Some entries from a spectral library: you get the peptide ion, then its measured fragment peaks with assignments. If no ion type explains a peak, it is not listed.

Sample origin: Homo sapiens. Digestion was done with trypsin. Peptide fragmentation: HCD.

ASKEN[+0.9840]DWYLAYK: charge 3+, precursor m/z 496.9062
129.1026[286] "y1-H2O"
130.0865[94] "y1-NH3"
131.0820[29] "a2"
136.0761[1000] "immonium Y"
147.1132[204] "y1"
159.0785[21] "b2"
159.0921[279] "immonium W"
207.1136[39] "internal AY-CO"
216.1352[43] "internal SK"
235.1082[35] "internal AY"
249.1613[52] "internal YL-CO"
277.1551[45] "internal YL"
310.1766[221] "y2"
348.1921[54] "internal YLA"
381.2139[187] "y3"
416.2135[42] "b4"
494.2988[327] "y4"
646.2696[120] "b6"
657.3619[170] "y5"
832.3513[64] "b7"
843.4341[18] "y6"
1202.5374[16] "y9"
Confidence: high

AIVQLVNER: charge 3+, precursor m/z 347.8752
101.0717[59] "immonium Q"
157.1342[458] "a2"
158.0931[61] "y1-NH3"
175.1196[463] "y1"
185.1292[394] "b2"
216.0987[54] "internal NE-CO"
226.0831[36] "internal NE-H2O"
228.1351[446] "internal VQ"
242.1509[50] "internal QL"
244.0937[55] "internal NE"
284.1978[187] "b3"
287.1351[40] "y2-NH3"
304.1628[104] "y2"
341.2195[120] "internal IVQ"
370.7074[52] "y6-H2O++"
401.1793[211] "y3-NH3"
412.2561[167] "b4"
418.2059[1000] "y3"
517.2747[248] "y4"
525.3414[51] "b5"
630.3588[177] "y5"
741.3899[45] "y6-NH3"
758.4187[40] "y6"
Confidence: high